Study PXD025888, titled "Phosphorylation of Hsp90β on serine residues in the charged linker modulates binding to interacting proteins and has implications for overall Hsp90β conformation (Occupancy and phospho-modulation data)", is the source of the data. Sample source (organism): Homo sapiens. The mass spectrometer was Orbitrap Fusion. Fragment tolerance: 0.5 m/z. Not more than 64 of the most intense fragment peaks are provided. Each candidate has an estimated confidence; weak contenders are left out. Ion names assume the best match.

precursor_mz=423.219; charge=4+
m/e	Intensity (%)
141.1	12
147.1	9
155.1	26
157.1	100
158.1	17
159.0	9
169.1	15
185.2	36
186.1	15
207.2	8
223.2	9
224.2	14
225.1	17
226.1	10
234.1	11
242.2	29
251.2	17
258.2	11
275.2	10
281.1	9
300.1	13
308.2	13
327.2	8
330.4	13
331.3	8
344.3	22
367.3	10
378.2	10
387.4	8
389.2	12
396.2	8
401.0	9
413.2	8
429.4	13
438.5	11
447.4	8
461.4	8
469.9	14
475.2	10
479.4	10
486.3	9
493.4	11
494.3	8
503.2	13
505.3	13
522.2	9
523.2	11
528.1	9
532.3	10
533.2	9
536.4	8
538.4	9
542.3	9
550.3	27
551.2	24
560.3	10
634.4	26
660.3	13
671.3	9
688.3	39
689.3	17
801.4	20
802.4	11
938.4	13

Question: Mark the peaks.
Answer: y1 +K[Label:13C(6)15N(2)] = 155.1; y2 +S = 242.2; y3 +F = 389.2; y4 +N = 503.2; y6 +GQ = 688.3; y7 +L = 801.4; y8 +H = 938.4; y8²⁺ = 469.9; y9²⁺ +H = 538.4; b2 +AI = 185.2; y2-NH3 = 225.1; y6-NH3 = 671.3; a2 = 157.1; y7 isotope = 802.4

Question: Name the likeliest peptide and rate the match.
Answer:
- AIQGGTSHHLGQNFSK[Label:13C(6)15N(2)], near certain, 99%

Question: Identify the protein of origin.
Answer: Bifunctional glutamate/proline--tRNA ligase (EPRS1, P07814), residues 1235 to 1250.

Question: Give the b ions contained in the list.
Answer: b2.

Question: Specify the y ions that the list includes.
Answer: y1, y2, y3, y4, y6, y7, y8 and y9.

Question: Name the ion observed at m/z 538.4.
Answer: At m/z 538.4: y9²⁺, corresponding to the last 9 residues (HHLGQNFSK), charge 2+.